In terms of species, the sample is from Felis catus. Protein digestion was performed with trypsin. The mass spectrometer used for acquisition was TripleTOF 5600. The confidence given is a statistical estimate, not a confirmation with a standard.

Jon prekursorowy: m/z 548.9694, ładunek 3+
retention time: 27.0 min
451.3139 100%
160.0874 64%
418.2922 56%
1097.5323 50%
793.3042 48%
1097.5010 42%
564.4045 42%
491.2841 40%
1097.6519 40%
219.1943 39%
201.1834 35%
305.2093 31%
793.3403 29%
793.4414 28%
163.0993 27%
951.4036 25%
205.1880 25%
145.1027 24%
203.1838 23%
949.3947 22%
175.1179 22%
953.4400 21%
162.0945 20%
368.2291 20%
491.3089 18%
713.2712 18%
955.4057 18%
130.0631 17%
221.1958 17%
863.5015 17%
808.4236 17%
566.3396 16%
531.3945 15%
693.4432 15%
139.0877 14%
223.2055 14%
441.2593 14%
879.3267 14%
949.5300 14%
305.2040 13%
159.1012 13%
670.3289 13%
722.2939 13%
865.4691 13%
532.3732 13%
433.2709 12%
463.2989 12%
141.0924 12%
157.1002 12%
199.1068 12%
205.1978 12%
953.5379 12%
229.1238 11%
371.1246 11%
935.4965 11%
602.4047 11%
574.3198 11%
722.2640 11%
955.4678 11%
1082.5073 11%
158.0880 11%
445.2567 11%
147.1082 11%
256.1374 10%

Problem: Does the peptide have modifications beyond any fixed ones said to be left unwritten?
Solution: Yes. Mods: an iTRAQ 8-plex tag on the N-terminus and an iTRAQ 8-plex tag on K9.

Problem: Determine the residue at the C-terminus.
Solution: Lysine, symbol K.

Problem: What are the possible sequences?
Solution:
1. (itraq8)-WTTDGSEIK(itraq8) - 0.99

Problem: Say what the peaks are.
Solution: 305.2093 = cleaved tag, 451.3139 = y1, 463.2989 = a1, 491.2841 = b1, 564.4045 = y2, 574.3198 = b2-H2O, 693.4432 = y3, 808.4236 = b4, 935.4965 = y6-NH3

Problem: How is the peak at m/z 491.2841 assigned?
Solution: Peak at m/z 491.2841, assigned b1: the first residue (W), charge 1+.

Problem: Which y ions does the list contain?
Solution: y1, y2 and y3.